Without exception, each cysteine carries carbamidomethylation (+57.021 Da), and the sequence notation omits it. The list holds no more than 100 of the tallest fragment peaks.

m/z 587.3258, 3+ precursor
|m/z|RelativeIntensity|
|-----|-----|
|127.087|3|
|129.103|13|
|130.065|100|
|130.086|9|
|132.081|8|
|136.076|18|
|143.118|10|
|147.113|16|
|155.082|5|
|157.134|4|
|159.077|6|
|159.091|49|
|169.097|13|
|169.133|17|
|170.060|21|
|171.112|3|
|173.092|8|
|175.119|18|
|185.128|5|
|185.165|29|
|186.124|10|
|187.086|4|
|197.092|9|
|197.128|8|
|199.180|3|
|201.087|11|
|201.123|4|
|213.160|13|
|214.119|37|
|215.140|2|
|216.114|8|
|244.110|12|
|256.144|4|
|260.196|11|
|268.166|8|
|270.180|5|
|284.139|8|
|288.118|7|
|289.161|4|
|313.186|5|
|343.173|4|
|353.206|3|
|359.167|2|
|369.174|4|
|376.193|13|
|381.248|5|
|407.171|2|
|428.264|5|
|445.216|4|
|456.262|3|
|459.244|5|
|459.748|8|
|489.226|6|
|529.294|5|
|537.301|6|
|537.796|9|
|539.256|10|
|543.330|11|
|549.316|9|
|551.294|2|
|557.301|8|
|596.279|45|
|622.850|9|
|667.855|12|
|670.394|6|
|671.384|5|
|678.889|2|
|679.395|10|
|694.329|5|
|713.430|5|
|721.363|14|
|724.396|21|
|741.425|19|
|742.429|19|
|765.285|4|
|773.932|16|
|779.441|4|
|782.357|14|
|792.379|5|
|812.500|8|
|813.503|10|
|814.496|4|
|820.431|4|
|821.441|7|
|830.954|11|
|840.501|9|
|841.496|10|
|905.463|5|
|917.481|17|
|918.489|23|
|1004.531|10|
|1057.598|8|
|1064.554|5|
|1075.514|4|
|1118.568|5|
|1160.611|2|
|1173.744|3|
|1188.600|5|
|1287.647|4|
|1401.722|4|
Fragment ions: 147.113 (y1), 260.196 (y2), 543.330 (y4), 1064.554 (y9), 667.855 (y11 2+), 724.396 (y12 2+), 773.932 (y13 2+), 830.954 (y14 2+), 214.119 (b2), 313.186 (b3), 129.103 (y1-H2O), 130.086 (y1-NH3), 428.264 (y3-H2O), 197.092 (b2-NH3), 679.395 (b6-NH3), 186.124 (a2), 136.076 (imm(Y)), 159.091 (imm(W))
Proposed sequence: VNVLNRPYGGFPWIK (0.99)
Mods: none
Error: -0.8 ppm
Intensity explained: 26%
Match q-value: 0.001
Neutral mass: 1758.956 Da
Residues the ladder does not order: N5-R6, P7-F11, P12-W13

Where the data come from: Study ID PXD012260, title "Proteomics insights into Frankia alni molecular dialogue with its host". Organism of origin: Frankia alni ACN14a. Sample conditions: strain: ACN14a. enzyme=trypsin. Instrument | Q Exactive.